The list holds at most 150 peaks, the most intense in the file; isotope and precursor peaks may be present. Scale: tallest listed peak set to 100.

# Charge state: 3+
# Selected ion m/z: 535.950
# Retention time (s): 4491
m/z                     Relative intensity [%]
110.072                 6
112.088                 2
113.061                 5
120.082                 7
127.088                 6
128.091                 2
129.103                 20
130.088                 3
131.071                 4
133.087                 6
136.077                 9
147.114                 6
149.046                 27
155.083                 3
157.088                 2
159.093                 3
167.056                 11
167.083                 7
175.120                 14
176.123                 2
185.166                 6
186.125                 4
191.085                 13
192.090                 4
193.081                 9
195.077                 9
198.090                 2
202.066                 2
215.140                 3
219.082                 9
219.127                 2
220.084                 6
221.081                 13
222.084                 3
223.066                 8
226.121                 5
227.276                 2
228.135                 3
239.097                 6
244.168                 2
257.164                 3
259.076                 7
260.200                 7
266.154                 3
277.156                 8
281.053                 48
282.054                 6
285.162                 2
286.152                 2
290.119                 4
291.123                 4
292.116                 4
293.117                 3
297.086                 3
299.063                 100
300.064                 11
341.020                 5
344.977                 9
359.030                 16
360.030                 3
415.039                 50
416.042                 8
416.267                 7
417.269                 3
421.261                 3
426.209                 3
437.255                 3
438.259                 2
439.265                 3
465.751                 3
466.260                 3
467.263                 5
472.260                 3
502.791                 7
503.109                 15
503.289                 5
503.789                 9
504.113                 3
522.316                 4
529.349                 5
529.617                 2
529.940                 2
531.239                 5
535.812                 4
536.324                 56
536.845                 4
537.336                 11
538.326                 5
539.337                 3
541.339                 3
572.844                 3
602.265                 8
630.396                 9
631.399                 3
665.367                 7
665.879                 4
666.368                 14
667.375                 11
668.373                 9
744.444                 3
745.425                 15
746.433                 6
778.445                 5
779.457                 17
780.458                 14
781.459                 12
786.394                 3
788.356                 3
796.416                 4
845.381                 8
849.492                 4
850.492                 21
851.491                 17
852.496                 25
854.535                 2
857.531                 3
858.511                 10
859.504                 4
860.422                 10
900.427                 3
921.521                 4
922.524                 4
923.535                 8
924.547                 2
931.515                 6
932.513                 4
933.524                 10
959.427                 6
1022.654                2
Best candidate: QM[Oxidation]ADTGKLN[Deamidated]TLLQR (confidence 90%)
Modified residues: oxidation on M2 and deamidation on N9
Calculated monoisotopic mass: 1604.8192 Da
Matched intensity: 10%
Bonds covered: 9 of 13
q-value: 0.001
Species: Homo sapiens
Neutral mass: 1604.828 Da
Peak annotations: 175.12 = y1, 416.27 = y3, 529.35 = y4, 630.40 = y5, 745.43 = y6, 858.51 = y7, 522.32 = y9(2+), 572.84 = y10(2+), 665.88 = y12(2+), 286.15 = y2-17, 259.08 = b2-17, 959.43 = b9-17, 529.94 = precursor-18(3+), 112.09 = imm. R-17, 176.12 = y1 isotope, 417.27 = y3 isotope, 631.40 = y5 isotope, 746.43 = y6 isotope

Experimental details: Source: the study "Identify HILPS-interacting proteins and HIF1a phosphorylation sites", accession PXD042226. Sample source (organism): Homo sapiens. Sample details: material: RNA pull-down eluate; treatment: bait: biotinylated sense HILPS RNA. The digesting enzyme was trypsin. Acquisition details: instrument Q Exactive, fragmentation HCD.